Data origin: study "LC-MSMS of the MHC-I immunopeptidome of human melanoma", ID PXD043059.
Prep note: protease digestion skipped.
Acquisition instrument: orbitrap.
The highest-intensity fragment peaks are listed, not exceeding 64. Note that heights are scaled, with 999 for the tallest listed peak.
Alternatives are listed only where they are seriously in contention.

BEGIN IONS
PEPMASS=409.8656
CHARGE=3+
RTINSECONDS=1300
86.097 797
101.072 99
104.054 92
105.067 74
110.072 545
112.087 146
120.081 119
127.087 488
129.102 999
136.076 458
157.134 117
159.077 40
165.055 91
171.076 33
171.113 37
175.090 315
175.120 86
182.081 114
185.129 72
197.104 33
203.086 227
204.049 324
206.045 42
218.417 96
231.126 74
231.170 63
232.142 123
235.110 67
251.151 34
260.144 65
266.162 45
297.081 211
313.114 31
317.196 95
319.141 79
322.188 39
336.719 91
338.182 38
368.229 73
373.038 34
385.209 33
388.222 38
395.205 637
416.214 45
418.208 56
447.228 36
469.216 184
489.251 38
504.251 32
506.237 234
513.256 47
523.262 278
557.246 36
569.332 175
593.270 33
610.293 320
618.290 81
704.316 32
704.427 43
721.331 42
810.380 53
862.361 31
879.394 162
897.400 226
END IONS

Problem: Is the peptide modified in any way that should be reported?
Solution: No modifications to list.

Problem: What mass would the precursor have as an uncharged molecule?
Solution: It comes to 1226.575 Da, via (m/z − 1.00728) × 3.

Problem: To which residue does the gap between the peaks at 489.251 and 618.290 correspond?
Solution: The peaks are 129.039 apart, matching glutamate (E) with residue mass 129.043.

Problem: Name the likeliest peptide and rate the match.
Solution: {"AMKSAESQGRY": "99%"}

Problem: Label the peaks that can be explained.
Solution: y1 = 182.08; y2 = 338.18; y3 = 395.21; y4 = 523.26; y5 = 610.29; y7 = 810.38; y8 = 897.40; y9^2 = 513.26; b2 = 203.09; b4 = 418.21; b5 = 489.25; b6 = 618.29; y4-17 = 506.24; y5-17 = 593.27; y6-18 = 721.33; y8-18 = 879.39; y9-18^2 = 504.25; a2 = 175.09; KSAE internal = 416.21; Imm-Q = 101.07; Imm-M = 104.05; Imm-R-17 = 112.09; Imm-Y = 136.08